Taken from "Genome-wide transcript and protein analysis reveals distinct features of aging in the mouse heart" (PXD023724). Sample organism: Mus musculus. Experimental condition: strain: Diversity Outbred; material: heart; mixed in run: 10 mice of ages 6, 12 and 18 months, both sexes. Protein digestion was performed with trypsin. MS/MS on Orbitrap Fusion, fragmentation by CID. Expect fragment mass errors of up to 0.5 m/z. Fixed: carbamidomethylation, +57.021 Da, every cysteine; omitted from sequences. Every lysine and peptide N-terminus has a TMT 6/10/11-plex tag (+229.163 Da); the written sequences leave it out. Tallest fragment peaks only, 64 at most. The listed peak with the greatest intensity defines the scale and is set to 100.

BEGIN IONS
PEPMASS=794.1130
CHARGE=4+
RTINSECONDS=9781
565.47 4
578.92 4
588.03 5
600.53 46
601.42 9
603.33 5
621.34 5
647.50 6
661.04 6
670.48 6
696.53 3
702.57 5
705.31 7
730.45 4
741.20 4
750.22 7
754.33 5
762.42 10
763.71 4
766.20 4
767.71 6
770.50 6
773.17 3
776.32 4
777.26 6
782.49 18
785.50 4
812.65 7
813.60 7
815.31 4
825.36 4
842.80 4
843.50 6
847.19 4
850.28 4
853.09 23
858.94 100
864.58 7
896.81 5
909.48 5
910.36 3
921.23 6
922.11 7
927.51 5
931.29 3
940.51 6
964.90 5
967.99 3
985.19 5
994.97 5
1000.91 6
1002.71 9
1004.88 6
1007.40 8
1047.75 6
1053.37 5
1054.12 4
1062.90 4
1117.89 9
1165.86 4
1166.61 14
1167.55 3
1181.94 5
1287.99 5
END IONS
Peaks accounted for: nothing assigned
Best match: not identified
Measured neutral mass: 3172.423 Da